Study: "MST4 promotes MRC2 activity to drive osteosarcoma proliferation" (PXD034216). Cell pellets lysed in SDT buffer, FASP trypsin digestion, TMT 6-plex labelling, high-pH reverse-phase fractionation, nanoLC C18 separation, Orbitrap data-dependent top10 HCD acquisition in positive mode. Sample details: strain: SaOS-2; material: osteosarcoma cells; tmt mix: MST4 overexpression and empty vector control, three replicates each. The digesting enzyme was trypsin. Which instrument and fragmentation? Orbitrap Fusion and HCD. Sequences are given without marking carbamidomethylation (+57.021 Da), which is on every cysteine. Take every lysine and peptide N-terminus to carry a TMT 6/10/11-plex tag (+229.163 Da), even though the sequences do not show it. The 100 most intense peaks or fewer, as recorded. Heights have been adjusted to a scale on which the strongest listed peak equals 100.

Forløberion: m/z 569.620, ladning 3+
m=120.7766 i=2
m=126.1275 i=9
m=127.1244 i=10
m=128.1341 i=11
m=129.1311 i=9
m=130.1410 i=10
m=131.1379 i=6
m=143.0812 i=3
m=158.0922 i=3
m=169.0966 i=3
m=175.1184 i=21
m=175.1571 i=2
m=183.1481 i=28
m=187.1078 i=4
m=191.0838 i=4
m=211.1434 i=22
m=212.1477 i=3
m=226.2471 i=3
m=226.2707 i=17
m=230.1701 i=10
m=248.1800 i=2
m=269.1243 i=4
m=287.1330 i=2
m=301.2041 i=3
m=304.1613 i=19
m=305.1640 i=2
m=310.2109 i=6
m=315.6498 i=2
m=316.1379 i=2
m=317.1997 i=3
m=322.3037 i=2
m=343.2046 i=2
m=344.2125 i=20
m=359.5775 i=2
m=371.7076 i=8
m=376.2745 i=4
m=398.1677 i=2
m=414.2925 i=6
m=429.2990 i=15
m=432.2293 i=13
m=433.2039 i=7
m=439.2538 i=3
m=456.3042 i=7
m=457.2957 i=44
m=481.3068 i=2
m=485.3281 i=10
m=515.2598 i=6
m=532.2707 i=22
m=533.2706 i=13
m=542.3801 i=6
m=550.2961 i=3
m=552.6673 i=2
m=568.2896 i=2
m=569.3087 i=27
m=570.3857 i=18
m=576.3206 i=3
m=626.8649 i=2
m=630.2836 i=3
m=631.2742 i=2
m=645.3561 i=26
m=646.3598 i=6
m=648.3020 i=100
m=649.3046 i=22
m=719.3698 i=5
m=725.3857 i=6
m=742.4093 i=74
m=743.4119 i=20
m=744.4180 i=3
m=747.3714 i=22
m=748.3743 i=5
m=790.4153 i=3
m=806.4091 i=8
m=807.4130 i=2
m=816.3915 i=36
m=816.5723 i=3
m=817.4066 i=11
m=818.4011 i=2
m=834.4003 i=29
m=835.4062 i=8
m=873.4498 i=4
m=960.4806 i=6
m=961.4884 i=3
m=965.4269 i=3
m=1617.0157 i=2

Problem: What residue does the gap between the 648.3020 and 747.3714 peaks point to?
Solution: Difference 99.0694, in line with valine (V) (residue mass 99.0684).

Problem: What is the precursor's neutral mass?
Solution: Take the m/z, subtract 1.00728, multiply what remains by 3, and you get 1705.838 Da.

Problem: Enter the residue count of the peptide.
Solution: A total of 13 residues.

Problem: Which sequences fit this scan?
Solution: SDTDVSMPLVEER [0.99]

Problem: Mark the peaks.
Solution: [(175.1184, "y1"), (304.1613, "y2"), (433.2039, "y3"), (532.2707, "y4"), (645.3561, "y5"), (742.4093, "y6"), (371.7076, "y6 2+"), (873.4498, "y7"), (960.4806, "y8"), (317.1997, "b1"), (432.2293, "b2"), (648.3020, "b4"), (747.3714, "b5"), (834.4003, "b6"), (158.0922, "y1-NH3"), (287.1330, "y2-NH3"), (725.3857, "y6-NH3"), (816.3915, "b6-H2O"), (806.4091, "a6"), (169.0966, "int. VS-H2O"), (183.1481, "int. PL-CO"), (187.1078, "int. VS"), (211.1434, "int. PL"), (310.2109, "int. PLV"), (439.2538, "int. PLVE"), (230.1701, "tag ion"), (126.1275, "reporter ion"), (127.1244, "reporter ion"), (128.1341, "reporter ion"), (129.1311, "reporter ion"), (130.1410, "reporter ion"), (131.1379, "reporter ion"), (212.1477, "int. PL 13C"), (305.1640, "y2 13C"), (533.2706, "y4 13C"), (646.3598, "y5 13C"), (649.3046, "b4 13C"), (743.4119, "y6 13C"), (744.4180, "y6 13C2"), (748.3743, "b5 13C"), (807.4130, "a6 13C"), (835.4062, "b6 13C"), (961.4884, "y8 13C")]